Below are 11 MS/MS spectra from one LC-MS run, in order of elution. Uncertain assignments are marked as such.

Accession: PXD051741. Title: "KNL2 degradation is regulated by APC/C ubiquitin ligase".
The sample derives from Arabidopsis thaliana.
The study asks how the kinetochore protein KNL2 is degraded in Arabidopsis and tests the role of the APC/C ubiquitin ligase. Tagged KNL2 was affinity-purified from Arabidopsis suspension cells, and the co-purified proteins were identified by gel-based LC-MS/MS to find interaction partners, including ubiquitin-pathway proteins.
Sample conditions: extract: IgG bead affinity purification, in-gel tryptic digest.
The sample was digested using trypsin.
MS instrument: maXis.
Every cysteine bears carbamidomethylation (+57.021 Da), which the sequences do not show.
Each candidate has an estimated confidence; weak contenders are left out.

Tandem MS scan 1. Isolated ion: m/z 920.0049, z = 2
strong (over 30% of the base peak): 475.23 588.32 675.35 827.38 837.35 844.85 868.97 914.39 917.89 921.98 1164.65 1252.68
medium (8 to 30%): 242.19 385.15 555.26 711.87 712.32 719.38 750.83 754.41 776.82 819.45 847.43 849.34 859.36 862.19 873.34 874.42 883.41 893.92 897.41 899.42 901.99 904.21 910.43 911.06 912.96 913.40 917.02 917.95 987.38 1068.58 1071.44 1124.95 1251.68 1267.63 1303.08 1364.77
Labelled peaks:
* 588.32 = b5
* 675.35 = b6
* 1164.65 = y10
* 1251.68 = y11
* 1364.77 = y12
Leading candidate: ISHHLSPPPPIHLEHK (0.60); or none of these (0.40)
Precursor neutral mass: 1837.995 Da

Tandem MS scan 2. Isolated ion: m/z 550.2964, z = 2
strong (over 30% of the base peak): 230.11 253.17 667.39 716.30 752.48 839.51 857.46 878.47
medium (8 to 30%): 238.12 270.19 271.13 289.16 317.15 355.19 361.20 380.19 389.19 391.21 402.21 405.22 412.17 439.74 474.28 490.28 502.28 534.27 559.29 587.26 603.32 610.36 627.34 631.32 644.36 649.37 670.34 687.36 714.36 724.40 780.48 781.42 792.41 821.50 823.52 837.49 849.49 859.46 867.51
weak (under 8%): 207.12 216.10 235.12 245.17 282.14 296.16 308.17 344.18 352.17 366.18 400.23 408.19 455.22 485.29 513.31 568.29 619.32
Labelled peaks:
* 344.18 = y6 2+
* 502.28 = y4
* 559.29 = y5
* 670.34 = y6-NH3
* 687.36 = y6
* 857.46 = y8
Leading candidate: ELGLQGNNVR (0.90)
Molecular formula: C45H78N16O16
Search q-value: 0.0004
Precursor neutral mass: 1098.578 Da

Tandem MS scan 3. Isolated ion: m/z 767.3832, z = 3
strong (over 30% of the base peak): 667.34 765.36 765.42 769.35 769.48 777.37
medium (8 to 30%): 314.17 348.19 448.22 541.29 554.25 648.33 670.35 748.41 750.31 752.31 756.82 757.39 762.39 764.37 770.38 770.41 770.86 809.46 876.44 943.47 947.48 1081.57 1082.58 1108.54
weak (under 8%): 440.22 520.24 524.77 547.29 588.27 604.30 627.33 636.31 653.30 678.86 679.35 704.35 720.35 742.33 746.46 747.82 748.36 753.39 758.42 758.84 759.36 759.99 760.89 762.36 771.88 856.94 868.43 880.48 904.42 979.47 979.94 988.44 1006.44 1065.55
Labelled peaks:
* 448.22 = y4
* 524.77 = y10 2+
* 547.29 = y5
* 648.33 = y6
* 704.35 = b14-NH3 2+
* 753.39 = b15-H2O 2+
* 759.36 = y7-H2O
* 762.39 = b15 2+
* 777.37 = y7
* 809.46 = b7
* 868.43 = b17-H2O 2+
* 876.44 = y8
* 880.48 = b8
* 947.48 = y9
Leading candidate: KPQVLNEAGEADTAVETVGESR (0.90)
Molecular formula: C95H158N28O38
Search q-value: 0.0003
Precursor neutral mass: 2299.128 Da

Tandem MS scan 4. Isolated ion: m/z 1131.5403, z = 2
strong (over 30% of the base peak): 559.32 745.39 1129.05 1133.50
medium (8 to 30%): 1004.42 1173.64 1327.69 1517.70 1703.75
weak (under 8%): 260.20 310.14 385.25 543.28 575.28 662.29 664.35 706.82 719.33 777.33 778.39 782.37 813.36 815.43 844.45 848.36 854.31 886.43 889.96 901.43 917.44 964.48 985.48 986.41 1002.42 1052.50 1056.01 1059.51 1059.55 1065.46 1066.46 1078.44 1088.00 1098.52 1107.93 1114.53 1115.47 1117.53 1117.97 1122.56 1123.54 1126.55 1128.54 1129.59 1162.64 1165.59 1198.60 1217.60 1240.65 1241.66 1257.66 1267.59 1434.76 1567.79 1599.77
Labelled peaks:
* 559.32 = y5
* 662.29 = b7
* 664.35 = y13 2+
* 745.39 = y7
* 777.33 = b8
* 844.45 = y8
* 848.36 = b9
* 1004.42 = b11-H2O
* 1052.50 = y21 2+
* 1122.56 = precursor-H2O 2+
* 1126.55 = y11-NH3
* 1240.65 = y12
* 1241.66 = y12 M+1
* 1327.69 = y13
* 1517.70 = b16
* 1703.75 = b18
Leading candidate: SASVTSEDASSPADLVGEPSLSR (0.90)
Molecular formula: C92H152N26O40
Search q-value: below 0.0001
Precursor neutral mass: 2261.066 Da

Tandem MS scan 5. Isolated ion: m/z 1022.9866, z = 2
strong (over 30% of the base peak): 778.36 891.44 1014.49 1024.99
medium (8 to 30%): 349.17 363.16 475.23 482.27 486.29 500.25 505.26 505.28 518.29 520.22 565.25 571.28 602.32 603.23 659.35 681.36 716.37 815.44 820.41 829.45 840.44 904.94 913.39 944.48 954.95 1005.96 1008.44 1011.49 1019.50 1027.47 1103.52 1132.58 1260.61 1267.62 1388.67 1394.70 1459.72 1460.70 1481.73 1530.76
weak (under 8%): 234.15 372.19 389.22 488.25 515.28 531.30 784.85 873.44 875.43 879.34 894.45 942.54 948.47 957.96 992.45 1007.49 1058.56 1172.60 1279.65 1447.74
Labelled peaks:
* 234.15 = y2
* 349.17 = y3
* 363.16 = b3
* 389.22 = int(FLQ)
* 505.26 = y5
* 565.25 = b5
* 778.36 = y8
* 873.44 = y9-H2O
* 891.44 = y9
* 913.39 = b8
* 1008.44 = b9-H2O
* 1014.49 = precursor-NH3 2+
* 1019.50 = y10
* 1132.58 = y11
* 1267.62 = b11
* 1279.65 = y12
Leading candidate: FTNMASNFLQLGSEGVDSK (0.99)
Molecular formula: C88H137N23O31S
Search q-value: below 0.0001
Precursor neutral mass: 2043.959 Da

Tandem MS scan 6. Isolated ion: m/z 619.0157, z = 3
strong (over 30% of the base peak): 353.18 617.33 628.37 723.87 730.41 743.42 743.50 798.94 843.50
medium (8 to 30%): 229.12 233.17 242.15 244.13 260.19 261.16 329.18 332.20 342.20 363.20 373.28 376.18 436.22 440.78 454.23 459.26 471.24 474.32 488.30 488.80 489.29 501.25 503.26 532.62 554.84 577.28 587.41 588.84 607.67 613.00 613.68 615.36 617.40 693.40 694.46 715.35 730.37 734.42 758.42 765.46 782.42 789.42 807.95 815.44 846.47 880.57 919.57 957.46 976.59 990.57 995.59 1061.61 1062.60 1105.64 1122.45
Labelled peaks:
* 242.15 = b2
* 260.19 = y2
* 353.18 = b3-NH3
* 373.28 = y3
* 376.18 = int(FLD)
* 440.78 = y8 2+
* 454.23 = b4-NH3
* 474.32 = y4
* 489.29 = y9-H2O 2+
* 554.84 = y10 2+
* 587.41 = y5
* 613.00 = precursor-H2O 3+
* 628.37 = y11 2+
* 734.42 = y13-H2O 2+
* 743.42 = y13 2+
* 743.50 = y7
* 789.42 = b14-H2O 2+
* 798.94 = y14-NH3 2+
* 846.47 = b15-NH3 2+
* 880.57 = y8
* 957.46 = b8-H2O
* 995.59 = y9
Leading candidate: QLQTEFLDHGVLTLLK (0.99)
Molecular formula: C85H139N21O25
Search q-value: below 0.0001
Precursor neutral mass: 1854.025 Da

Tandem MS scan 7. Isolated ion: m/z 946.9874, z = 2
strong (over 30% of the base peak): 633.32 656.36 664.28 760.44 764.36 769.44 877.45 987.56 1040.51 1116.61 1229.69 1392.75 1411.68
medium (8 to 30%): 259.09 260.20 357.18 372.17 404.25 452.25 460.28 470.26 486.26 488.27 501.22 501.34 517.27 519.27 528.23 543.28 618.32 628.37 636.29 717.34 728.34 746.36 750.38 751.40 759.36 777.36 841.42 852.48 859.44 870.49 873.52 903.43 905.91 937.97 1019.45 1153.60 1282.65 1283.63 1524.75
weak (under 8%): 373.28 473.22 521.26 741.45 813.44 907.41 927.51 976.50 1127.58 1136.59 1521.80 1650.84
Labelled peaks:
* 260.20 = y2
* 357.18 = int(IEN)
* 372.17 = b3
* 373.28 = y3
* 470.26 = int(IENI)
* 473.22 = a4
* 501.22 = b4
* 501.34 = y4
* 636.29 = a5
* 664.28 = b5
* 759.36 = b6-H2O
* 760.44 = y6
* 777.36 = b6
* 873.52 = y7
* 937.97 = precursor-H2O 2+
* 987.56 = y8
* 1116.61 = y9
* 1229.69 = y10
* 1392.75 = y11
* 1521.80 = y12
* 1650.84 = y13
Leading candidate: LEEEYIENICVQILK (0.99)
Molecular formula: C84H137N19O28S
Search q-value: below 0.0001
Precursor neutral mass: 1891.960 Da

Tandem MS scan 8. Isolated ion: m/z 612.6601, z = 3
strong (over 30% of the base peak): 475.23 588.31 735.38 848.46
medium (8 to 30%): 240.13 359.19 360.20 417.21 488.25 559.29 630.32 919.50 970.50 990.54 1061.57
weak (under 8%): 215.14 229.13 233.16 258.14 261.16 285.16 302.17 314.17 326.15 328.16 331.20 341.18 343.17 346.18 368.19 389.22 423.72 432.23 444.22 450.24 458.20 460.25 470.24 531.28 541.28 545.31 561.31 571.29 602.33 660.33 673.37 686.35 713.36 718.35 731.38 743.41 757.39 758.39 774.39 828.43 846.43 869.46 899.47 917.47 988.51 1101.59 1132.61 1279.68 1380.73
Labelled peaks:
* 215.14 = int(LT)
* 229.13 = y2-NH3
* 233.16 = int(LF-CO)
* 240.13 = b3-H2O
* 258.14 = b3
* 261.16 = int(LF)
* 285.16 = int(AAAA)
* 302.17 = int(SLT)
* 328.16 = int(PTF-H2O)
* 331.20 = a4
* 341.18 = b4-H2O
* 343.17 = y3-NH3
* 346.18 = int(PTF)
* 359.19 = b4
* 360.20 = y3
* 368.19 = y6 2+
* 417.21 = int(PTFA)
* 458.20 = y4-NH3
* 460.25 = y8 2+
* 475.23 = y4
* 488.25 = int(PTFAA)
* 531.28 = y10 2+
* 559.29 = int(PTFAAA)
* 588.31 = y5
* 686.35 = b7-H2O
* 718.35 = y6-NH3
* 735.38 = y6
* 757.39 = b8-H2O
* 828.43 = b9-H2O
* 846.43 = b9
* 848.46 = y7
* 899.47 = b10-H2O
* 917.47 = b10
* 919.50 = y8
* 970.50 = b11-H2O
* 988.51 = b11
* 990.54 = y9
* 1061.57 = y10
* 1101.59 = b12
* 1132.61 = y11
* 1279.68 = y12
* 1380.73 = y13
Leading candidate: GSLTPTFAAAALFIDNAR (0.99)
Molecular formula: C83H130N22O25
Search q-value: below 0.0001
Precursor neutral mass: 1834.958 Da

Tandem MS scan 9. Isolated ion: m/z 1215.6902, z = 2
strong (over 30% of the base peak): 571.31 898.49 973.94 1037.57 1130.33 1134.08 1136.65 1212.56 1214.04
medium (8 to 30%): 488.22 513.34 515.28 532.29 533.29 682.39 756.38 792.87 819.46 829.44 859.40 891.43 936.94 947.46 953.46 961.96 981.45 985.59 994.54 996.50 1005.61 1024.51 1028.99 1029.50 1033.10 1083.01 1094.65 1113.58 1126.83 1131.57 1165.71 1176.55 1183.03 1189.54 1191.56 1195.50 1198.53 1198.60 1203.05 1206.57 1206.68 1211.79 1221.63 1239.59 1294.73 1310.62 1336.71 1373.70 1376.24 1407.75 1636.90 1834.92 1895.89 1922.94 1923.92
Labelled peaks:
* 756.38 = y7
* 1005.61 = b10-H2O
* 1037.57 = y10
* 1094.65 = b11
* 1136.65 = y11
* 1206.68 = precursor-H2O 2+
* 1294.73 = b13
* 1336.71 = y13
* 1407.75 = y14
Leading candidate: LVNQVALATLAAEVPLAGENALPR (0.90)
Molecular formula: C108H184N30O33
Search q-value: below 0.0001
Precursor neutral mass: 2429.366 Da

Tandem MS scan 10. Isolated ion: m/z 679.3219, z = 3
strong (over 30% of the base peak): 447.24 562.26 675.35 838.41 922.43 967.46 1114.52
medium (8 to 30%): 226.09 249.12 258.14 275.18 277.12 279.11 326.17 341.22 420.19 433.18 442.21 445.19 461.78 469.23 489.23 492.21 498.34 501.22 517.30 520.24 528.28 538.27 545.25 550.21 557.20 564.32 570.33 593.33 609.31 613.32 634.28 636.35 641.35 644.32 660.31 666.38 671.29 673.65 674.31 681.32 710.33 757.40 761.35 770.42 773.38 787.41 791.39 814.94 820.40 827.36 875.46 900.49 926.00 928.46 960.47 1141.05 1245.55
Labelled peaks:
* 249.12 = int(FE-CO)
* 277.12 = int(FE)
* 279.11 = int(MF)
* 447.24 = y4
* 562.26 = y5
* 673.65 = precursor-NH3 3+
* 675.35 = y6
* 773.38 = b8-H2O
* 791.39 = b8
* 820.40 = y7-H2O
* 838.41 = y7
* 922.43 = b9
* 967.46 = y8
* 1114.52 = y9
* 1245.55 = y10
Leading candidate: VAFSADSIMFEYLDGGWK (0.90)
Molecular formula: C95H134N20O28S
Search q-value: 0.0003
Precursor neutral mass: 2034.944 Da

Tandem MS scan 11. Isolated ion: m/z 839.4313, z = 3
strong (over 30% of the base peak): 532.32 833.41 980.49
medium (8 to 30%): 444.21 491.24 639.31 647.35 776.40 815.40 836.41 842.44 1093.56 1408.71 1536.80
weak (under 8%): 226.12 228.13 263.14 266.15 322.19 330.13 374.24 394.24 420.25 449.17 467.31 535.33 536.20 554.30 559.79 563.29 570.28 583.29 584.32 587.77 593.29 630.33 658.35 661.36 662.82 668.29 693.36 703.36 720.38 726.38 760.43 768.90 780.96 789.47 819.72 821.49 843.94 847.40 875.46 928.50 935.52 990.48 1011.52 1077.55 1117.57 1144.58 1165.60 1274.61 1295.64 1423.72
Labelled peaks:
* 228.13 = int(NL)
* 266.15 = int(PPA)
* 322.19 = y2
* 330.13 = int(VDD)
* 394.24 = b4
* 449.17 = int(FGED)
* 532.32 = y4
* 559.79 = b11 2+
* 630.33 = y5-NH3
* 647.35 = y5
* 658.35 = b7-H2O
* 703.36 = b14-H2O 2+
* 768.90 = b15 2+
* 776.40 = y6
* 789.47 = b8
* 815.40 = y7-H2O
* 833.41 = y7
* 842.44 = b16 2+
* 980.49 = y8
* 1093.56 = y9
* 1423.72 = b14
* 1536.80 = b15
Leading candidate: KPPAPANLVDDFSALFGEDPIFR (0.90)
Molecular formula: C117H174N28O34
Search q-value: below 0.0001
Precursor neutral mass: 2515.272 Da